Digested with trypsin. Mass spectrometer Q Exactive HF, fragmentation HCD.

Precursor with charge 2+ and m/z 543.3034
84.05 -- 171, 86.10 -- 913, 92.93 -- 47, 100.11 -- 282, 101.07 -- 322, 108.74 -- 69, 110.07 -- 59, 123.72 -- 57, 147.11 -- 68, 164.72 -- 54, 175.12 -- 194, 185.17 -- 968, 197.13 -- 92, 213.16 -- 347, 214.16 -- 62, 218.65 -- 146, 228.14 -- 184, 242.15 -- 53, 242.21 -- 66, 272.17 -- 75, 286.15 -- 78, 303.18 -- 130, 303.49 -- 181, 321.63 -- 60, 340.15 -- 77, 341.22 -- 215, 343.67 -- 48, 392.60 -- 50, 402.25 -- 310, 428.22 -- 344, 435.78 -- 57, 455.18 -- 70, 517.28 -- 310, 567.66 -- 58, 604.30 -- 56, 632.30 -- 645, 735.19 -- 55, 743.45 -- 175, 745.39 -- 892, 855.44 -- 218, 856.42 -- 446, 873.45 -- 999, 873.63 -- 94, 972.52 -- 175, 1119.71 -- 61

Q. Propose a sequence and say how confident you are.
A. IVQLDDVQR [secure, 99%]

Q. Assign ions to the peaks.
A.
mz,ion
84.05,Q-17 immonium
86.10,L/I immonium
101.07,Q immonium
175.12,y1
185.17,a2
213.16,b2
214.16,internal QL-28
228.14,internal VQ
242.15,internal QL
286.15,y2-17
303.18,y2
341.22,b3
402.25,y3
428.22,y7-18^2
517.28,y4
632.30,y5
745.39,y6
855.44,y7-18
856.42,y7-17
873.45,y7
972.52,y8

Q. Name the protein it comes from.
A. LD35289p (Dmel\CG8003, Q9VTB0), residues 8 to 16.

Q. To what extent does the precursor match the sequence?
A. The computed m/z is 543.3011; the error is therefore +4.2 ppm.